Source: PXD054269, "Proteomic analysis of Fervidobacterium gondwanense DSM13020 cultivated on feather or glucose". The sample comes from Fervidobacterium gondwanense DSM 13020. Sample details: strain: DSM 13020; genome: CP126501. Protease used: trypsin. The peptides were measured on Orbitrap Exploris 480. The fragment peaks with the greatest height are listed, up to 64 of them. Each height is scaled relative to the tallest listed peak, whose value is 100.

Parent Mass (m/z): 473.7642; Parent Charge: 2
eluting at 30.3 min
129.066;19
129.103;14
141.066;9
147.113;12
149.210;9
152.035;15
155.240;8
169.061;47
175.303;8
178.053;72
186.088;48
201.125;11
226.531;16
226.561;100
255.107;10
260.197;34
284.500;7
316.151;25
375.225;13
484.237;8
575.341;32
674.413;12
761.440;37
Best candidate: GQSVTVDLK (firm)
Precursor error: +0.8 ppm; Matched intensity: 52%; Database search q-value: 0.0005; Protein: Ig-like domain-containing protein (SAMN02745226_01889, A0A1M7TDV6); Protein positions: 46-54; Species: Fervidobacterium gondwanense; Observed mass: 945.514 Da; Residues whose order the peaks leave open: G1-Q2, T5-V6
Fragment annotation: y1-H2O = 129.103 | y1 = 147.113 | b2-NH3 = 169.061 | b2 = 186.088 | int VT = 201.125 | b3-H2O = 255.107 | y2 = 260.197 | int TVD = 316.151 | y3 = 375.225 | y5 = 575.341 | y6 = 674.413 | y7 = 761.440